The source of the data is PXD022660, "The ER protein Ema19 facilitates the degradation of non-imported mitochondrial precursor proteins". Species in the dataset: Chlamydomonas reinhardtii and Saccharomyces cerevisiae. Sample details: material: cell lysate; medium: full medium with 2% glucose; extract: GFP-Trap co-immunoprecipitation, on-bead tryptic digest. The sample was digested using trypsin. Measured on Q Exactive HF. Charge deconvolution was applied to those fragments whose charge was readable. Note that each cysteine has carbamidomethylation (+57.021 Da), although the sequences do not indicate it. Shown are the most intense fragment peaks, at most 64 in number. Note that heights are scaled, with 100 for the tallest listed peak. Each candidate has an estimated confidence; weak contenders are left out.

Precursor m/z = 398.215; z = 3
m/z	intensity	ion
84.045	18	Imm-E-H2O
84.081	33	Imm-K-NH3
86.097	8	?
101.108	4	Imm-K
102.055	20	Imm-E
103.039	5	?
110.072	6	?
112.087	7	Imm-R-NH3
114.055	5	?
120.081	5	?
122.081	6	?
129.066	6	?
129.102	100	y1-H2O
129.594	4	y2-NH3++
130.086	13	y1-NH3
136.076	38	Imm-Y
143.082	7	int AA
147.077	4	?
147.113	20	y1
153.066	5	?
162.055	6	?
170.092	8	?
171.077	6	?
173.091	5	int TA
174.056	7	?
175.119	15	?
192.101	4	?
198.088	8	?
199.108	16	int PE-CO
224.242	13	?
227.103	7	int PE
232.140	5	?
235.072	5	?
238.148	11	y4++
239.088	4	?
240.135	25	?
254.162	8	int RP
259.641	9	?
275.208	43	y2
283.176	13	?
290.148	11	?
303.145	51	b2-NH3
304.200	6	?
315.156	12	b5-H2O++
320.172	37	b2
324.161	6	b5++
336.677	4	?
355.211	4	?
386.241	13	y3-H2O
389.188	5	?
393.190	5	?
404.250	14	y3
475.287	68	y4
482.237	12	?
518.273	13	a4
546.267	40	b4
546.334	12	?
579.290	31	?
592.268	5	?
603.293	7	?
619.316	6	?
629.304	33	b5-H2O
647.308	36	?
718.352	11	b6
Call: YRPETAAEKK
Chance of being right: 99%
Modifications: none
Molecular formula: C52H85N15O17
Precursor neutral mass: 1191.623 Da